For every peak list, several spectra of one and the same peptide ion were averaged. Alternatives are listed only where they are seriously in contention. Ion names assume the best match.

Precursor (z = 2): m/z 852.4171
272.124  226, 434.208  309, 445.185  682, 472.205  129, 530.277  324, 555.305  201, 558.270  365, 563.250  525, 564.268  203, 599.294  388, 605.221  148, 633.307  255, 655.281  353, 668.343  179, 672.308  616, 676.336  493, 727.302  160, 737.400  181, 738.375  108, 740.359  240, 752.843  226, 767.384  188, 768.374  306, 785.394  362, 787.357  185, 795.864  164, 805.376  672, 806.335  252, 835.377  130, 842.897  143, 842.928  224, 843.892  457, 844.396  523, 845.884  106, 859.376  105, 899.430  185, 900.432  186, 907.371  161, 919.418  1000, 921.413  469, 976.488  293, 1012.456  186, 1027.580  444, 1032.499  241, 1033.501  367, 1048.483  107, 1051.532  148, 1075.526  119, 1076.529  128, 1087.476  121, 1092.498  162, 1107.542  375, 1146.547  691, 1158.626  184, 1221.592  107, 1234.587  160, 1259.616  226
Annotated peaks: 434.208 [y3]; 445.185 [b4]; 530.277 [a5]; 558.270 [b5]; 563.250 [y4]; 655.281 [b6-NH3]; 672.308 [b6]; 676.336 [y5]; 767.384 [b7-H2O]; 768.374 [b7-NH3]; 785.394 [b7]; 787.357 [y6-H2O]; 795.864 [y13²⁺]; 805.376 [y6]; 843.892 [p-NH3²⁺]; 844.396 [p-NH3²⁺ iso1]; 899.430 [b8]; 900.432 [b8 iso1]; 919.418 [y7]; 1032.499 [y8]; 1146.547 [y9]; 1259.616 [y10]
Potential peptides:
* LSDELNLNEIEC(cam)VR, confident
Modifications: carbamidomethylation on C12; Formula: C70H118N20O27S; Calculated monoisotopic mass: 1702.8196 Da; Matched intensity: 56%; Backbone bonds with an ion: 9 of 13

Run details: The sample comes from Zea mays. The fragmentation method was CID.